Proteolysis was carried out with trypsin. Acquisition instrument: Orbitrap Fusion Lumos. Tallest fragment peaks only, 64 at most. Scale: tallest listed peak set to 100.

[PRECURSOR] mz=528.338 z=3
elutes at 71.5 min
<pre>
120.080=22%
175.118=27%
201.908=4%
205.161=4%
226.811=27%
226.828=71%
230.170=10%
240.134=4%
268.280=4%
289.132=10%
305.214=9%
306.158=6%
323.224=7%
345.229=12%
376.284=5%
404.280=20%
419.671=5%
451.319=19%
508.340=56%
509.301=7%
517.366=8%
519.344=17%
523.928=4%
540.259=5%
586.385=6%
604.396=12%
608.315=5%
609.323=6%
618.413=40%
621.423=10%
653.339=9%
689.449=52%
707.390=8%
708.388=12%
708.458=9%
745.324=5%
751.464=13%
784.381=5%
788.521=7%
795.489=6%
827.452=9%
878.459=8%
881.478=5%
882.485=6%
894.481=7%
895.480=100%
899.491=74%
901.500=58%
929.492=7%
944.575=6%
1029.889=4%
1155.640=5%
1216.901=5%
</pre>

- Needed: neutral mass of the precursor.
  The m/z less the proton mass (1.00728), all multiplied by 3, is 1581.992 Da.

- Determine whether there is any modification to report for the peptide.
  The answer is yes: a TMTpro tag on the N-terminus and a TMTpro tag on K10.

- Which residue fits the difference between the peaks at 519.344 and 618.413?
  The observed gap, 99.069, agrees with the residue mass of valine (V), 99.068.

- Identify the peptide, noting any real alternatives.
  (+304.21)-TLVAVSSLGK(+304.21) - 99%

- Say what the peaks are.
  508.340 = y2; 689.449 = b4; 618.413 = b3; 451.319 = y1; 519.344 = b2; 604.396 = y3-NH3; 621.423 = y3; 305.214 = intact tag; 708.458 = y4; 788.521 = b5; 944.575 = b7-H2O; 795.489 = y5

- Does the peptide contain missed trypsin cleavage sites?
  No site was missed.

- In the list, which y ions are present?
  y1, y2, y3, y4 and y5.

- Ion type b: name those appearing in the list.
  b2, b3, b4 and b5.